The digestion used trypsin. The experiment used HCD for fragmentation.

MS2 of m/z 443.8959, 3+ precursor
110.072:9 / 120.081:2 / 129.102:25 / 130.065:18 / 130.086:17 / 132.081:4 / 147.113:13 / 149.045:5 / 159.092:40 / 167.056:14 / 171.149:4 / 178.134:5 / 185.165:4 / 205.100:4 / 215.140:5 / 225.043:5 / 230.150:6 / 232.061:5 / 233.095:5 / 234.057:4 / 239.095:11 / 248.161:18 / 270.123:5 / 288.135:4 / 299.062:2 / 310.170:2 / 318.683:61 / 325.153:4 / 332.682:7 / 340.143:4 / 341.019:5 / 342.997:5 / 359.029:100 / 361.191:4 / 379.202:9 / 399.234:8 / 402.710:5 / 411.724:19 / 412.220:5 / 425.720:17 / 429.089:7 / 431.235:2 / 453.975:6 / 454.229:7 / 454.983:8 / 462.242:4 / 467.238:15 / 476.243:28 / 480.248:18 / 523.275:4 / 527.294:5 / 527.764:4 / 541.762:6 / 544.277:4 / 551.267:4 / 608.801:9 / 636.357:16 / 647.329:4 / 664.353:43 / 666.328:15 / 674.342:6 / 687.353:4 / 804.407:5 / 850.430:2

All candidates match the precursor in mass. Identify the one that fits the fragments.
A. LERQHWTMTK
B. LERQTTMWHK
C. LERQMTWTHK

Candidate A, LERQHWTMTK. Count the b and y ions that match: 15 for A, 5 for B and 5 for C.

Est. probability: 99%
Assigned peaks:
imm(H)	110.072
y1-18	129.102
y1-17	130.086
y1	147.113
imm(W)	159.092
internal TM-28	205.100
a2	215.140
y2-18	230.150
internal TM	233.095
y2	248.161
internal WT-18	270.123
internal WT	288.135
y5-17^2	325.153
b5^2	332.682
y3-18	361.191
y3	379.202
b3	399.234
b6^2	425.720
y4-18	462.242
b7-18^2	467.238
b7^2	476.243
y4	480.248
b4	527.294
b8^2	541.762
y8^2	544.277
internal ERQH	551.267
y9^2	608.801
a5	636.357
b5-17	647.329
b5	664.353
y5	666.328
b6	850.430